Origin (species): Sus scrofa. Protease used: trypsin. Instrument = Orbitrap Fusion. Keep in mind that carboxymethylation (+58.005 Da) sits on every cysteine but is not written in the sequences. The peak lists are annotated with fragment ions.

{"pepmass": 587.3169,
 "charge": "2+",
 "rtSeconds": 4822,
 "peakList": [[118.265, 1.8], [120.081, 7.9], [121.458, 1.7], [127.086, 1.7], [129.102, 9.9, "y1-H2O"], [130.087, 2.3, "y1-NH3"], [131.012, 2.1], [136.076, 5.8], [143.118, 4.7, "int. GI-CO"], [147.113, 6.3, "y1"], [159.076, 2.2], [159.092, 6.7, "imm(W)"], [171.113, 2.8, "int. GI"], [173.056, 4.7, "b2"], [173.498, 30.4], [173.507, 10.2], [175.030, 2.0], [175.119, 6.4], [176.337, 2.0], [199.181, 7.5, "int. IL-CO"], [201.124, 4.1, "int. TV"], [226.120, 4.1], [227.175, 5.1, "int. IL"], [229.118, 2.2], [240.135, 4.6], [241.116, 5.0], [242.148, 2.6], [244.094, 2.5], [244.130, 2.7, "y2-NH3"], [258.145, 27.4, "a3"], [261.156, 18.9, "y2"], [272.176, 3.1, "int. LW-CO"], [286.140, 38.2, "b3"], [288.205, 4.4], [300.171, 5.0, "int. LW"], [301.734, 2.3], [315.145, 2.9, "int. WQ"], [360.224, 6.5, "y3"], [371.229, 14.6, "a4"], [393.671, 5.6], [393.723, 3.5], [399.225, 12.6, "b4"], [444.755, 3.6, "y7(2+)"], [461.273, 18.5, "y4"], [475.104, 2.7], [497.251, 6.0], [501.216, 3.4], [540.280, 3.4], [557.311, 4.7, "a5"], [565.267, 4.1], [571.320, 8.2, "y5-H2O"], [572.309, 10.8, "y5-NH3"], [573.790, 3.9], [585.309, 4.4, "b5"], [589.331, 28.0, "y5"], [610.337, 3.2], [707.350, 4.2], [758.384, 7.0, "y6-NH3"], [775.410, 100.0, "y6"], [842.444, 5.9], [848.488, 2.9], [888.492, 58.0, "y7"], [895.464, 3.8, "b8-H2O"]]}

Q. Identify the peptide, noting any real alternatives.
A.
- N(deam)GILWQTVNK (99%)